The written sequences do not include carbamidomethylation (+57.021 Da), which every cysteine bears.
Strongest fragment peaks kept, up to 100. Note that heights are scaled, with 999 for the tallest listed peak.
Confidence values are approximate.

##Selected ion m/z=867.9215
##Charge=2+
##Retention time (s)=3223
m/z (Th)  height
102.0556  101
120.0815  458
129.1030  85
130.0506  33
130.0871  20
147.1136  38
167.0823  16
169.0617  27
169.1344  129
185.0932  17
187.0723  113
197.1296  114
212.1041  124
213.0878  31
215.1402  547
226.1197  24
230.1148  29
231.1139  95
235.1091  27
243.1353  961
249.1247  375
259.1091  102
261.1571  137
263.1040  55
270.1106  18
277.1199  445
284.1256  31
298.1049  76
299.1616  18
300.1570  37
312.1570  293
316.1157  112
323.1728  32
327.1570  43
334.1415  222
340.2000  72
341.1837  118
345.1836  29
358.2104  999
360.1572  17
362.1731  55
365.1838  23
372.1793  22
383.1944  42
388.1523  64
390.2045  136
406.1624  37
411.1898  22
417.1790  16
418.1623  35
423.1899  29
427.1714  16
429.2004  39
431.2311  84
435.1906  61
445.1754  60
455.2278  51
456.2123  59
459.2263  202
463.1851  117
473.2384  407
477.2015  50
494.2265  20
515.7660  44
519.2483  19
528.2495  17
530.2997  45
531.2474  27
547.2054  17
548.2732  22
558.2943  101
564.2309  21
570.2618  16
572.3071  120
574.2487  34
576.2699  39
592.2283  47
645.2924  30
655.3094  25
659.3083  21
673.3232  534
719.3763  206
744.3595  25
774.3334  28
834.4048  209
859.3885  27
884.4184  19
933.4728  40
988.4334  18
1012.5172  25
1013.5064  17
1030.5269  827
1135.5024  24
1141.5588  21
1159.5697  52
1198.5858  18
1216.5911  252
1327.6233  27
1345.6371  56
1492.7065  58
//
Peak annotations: 147.11 = y(1)+ +K; 261.16 = y(2)+ +N; 358.21 = y(3)+ +P; 473.24 = y(4)+ +D; 572.31 = y(5)+ +V; 719.38 = y(6)+ +F; 834.40 = y(7)+ +D; 933.47 = y(8)+ +V; 1030.53 = y(9)+ +P; 515.77 = y(9)++; 1159.57 = y(10)+ +Q(+0.98); 1216.59 = y(11)+ +G; 1345.64 = y(12)+ +E; 673.32 = y(12)++; 1492.71 = y(13)+ +F; 243.14 = b(2)+ +IE; 390.20 = b(3)+ +F; 519.25 = b(4)+ +E; 576.27 = b(5)+ +G; 129.10 = y(1)-H2O+; 130.09 = y(1)-NH3+; 340.20 = y(3)-H2O+; 341.18 = y(3)-NH3+; 455.23 = y(4)-H2O+; 456.21 = y(4)-NH3+; 1012.52 = y(9)-H2O+; 1013.51 = y(9)-NH3+; 1141.56 = y(10)-H2O+; 1198.59 = y(11)-H2O+; 1327.62 = y(12)-H2O+; 215.14 = a(2)+; 548.27 = a(5)+; 169.06 = int. EG-H2O; 169.13 = int. PV-CO; 185.09 = int. DP-CO; 187.07 = int. EG; 197.13 = int. PV; 212.10 = int. PN; 213.09 = int. DP; 235.11 = int. DF-CO; 249.12 = int. EF-CO; 259.11 = int. EF-H2O; 263.10 = int. DF; 277.12 = int. EF; 284.13 = int. GQ(+0.98)P; 298.10 = int. EGQ(+0.98)-H2O; 312.16 = int. PVD; 316.12 = int. EGQ(+0.98); 334.14 = int. FEG; 362.17 = int. VDF; 383.19 = int. GQ(+0.98)PV; 388.15 = int. EFE-H2O; 406.16 = int. EFE; 459.23 = int. PVDF; 463.19 = int. EFEG; 477.20 = int. DFVD; 558.29 = int. PVDFV; 102.06 = E immonium; 120.08 = F immonium
Candidate peptides:
  IEFEGQ(+0.98)PVDFVDPNK, probability 99%
Calculated monoisotopic mass: 1733.8148 Da; Error: +7.8 ppm; Protein: Carbamoyl-phosphate synthase [ammonia], mitochondrial (CPS1, P31327); Residues: 183-197; Neutral mass: 1733.828 Da

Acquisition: The sample material stems from Homo sapiens. Sample details: clinical group: histologically normal; time: adult; material: liver; extract: basic reversed-phase peptide fractionation; method: basic reversed-phase fractionation, LTQ Orbitrap Velos; fraction: 01. Digestion: trypsin. Precursors were fragmented using HCD.